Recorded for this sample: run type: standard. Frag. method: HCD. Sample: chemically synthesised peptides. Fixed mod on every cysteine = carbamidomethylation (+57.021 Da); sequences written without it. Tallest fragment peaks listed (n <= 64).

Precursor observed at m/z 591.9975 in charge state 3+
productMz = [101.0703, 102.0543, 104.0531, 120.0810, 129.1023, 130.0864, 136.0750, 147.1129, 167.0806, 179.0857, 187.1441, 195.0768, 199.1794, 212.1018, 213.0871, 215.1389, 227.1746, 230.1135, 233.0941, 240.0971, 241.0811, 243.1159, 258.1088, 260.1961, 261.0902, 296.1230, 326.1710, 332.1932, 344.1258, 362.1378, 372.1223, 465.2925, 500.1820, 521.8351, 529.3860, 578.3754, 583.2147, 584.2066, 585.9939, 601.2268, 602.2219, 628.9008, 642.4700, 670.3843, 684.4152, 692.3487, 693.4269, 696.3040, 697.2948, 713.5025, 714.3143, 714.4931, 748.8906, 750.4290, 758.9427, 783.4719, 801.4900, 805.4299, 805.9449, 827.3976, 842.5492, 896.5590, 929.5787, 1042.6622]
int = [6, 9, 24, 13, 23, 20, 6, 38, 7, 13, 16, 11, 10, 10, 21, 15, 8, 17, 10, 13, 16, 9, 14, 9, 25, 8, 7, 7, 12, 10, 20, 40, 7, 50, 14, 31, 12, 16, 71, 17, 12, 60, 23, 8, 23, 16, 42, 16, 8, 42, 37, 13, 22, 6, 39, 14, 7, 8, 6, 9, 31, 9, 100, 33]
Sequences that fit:
#1 QEMETLLSEAIRLIK	0.99
PTMs: none
Chemical formula: C77H136N20O25S
Theoretical neutral mass: 1772.9706 Da
Mass error: +0.0 ppm
Share of listed intensity explained: 82%
Backbone bonds with an ion: 13 of 14
Residues the ladder does not order: Q1-E2
Peak annotations: 147.1129 (y1 +K), 260.1961 (y2 +I), 187.1441 (y3++ +L), 529.3860 (y4 +R), 642.4700 (y5 +I), 713.5025 (y6 +A), 842.5492 (y7 +E), 929.5787 (y8 +S), 465.2925 (y8++), 1042.6622 (y9 +L), 521.8351 (y9++), 578.3754 (y10++ +L), 628.9008 (y11++ +T), 693.4269 (y12++ +E), 758.9427 (y13++ +M), 258.1088 (b2 +QE), 129.1023 (y1-H2O), 130.0864 (y1-NH3), 684.4152 (y12-H2O++), 750.4290 (y13-NH3++), 240.0971 (b2-H2O), 241.0811 (b2-NH3), 372.1223 (b3-NH3), 500.1820 (b4-H2O), 601.2268 (b5-H2O), 714.3143 (b6-H2O), 827.3976 (b7-H2O), 692.3487 (b12-H2O++), 748.8906 (b13-H2O++), 805.4299 (b14-H2O++), 101.0703 (a1), 230.1135 (a2), 585.9939 (parent-H2O+++), 199.1794 (internal LL-CO), 215.1389 (internal TL), 227.1746 (internal LL), 233.0941 (internal EM-CO), 261.0902 (internal EM), 344.1258 (internal MET-H2O), 362.1378 (internal MET), 102.0543 (imm. E), 104.0531 (imm. M)